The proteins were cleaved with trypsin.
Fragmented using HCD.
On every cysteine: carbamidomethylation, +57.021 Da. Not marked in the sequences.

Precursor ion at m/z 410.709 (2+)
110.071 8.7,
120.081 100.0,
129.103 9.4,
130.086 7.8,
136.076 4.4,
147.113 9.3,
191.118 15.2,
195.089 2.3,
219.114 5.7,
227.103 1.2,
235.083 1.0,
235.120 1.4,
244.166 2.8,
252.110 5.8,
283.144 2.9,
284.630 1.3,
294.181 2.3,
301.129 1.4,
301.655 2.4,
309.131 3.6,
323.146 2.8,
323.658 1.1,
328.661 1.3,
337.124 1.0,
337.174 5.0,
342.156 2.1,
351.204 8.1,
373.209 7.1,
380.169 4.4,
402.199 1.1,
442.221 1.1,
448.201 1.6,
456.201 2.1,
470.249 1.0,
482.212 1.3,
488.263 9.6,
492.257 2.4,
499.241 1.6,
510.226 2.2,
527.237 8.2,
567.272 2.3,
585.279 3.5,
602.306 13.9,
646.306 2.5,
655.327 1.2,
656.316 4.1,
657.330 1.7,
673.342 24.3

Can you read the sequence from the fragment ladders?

The neutral mass calculated from the precursor m/z 410.709 and charge 2+ is 819.403 Da.

y series | from C-terminus | start H2O + H+ (19.018):
y1 147.113: +128.095 = K
y2 294.181: +147.068 = F
y3 351.204: +57.023 = G
y4 488.263: +137.059 = H
y5 602.306: +114.043 = N
y6 673.342: +71.036 = A
MH+ exceeds the last y ion by 147.07, corresponding to F

b ladder, starting at 1.007 for a proton, read from the N-terminus:
b2 219.114: +218.107 = a gap that could be A + F
b(n) 527.237: +308.123 = a gap (residues unknown)
From the end of the b ladder to the whole peptide (MH+, less water): 275.16 = a gap that could be F + K

Assigned peptide FANHGFK, theoretical mass 819.403 Da.

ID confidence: very strong
Assignments:
110.071 imm. H
120.081 imm. F
129.103 y1-H2O
130.086 y1-NH3
147.113 y1
191.118 a2
195.089 internal HG
219.114 b2
252.110 internal NH
294.181 y2
301.655 y5 2+
309.131 internal NHG
323.146 internal ANH
328.661 y6-NH3 2+
337.174 y6 2+
342.156 internal HGF
351.204 y3
380.169 internal ANHG
402.199 precursor-NH3 2+
456.201 internal NHGF
470.249 y4-H2O
488.263 y4
499.241 a5
527.237 b5
585.279 y5-NH3
602.306 y5
656.316 y6-NH3
673.342 y6